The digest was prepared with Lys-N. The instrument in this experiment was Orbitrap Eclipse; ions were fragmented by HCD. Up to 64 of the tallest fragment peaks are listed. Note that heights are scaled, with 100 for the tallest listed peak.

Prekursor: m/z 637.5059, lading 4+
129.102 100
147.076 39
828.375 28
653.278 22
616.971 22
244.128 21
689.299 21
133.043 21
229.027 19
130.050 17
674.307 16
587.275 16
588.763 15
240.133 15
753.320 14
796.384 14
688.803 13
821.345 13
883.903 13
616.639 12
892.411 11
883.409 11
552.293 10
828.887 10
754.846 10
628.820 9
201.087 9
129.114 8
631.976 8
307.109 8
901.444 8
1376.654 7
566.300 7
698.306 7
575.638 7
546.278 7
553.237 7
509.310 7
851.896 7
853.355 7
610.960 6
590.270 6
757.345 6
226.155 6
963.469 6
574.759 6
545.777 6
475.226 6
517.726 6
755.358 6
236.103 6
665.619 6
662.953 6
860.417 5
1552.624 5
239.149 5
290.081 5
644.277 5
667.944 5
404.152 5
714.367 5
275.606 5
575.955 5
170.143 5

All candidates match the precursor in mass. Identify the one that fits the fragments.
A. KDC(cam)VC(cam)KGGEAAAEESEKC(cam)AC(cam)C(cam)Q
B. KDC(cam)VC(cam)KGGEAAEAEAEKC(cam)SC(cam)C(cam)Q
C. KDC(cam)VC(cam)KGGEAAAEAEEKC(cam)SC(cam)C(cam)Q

Option B: KDC(cam)VC(cam)KGGEAAEAEAEKC(cam)SC(cam)C(cam)Q.

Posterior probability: 0.99
Peak annotations:
ion	m/z
y1-NH3	130.05
imm. C(cam)	133.04
y1	147.08
b2	244.13
y2-NH3	290.08
y2	307.11
b3	404.15
b9 2+	517.73
b10 2+	553.24
b11 2+	588.76
b12-H2O 2+	644.28
b12 2+	653.28
b13 2+	688.80
b13 2+ 13C	689.30
b14 2+	753.32
b16 2+	853.36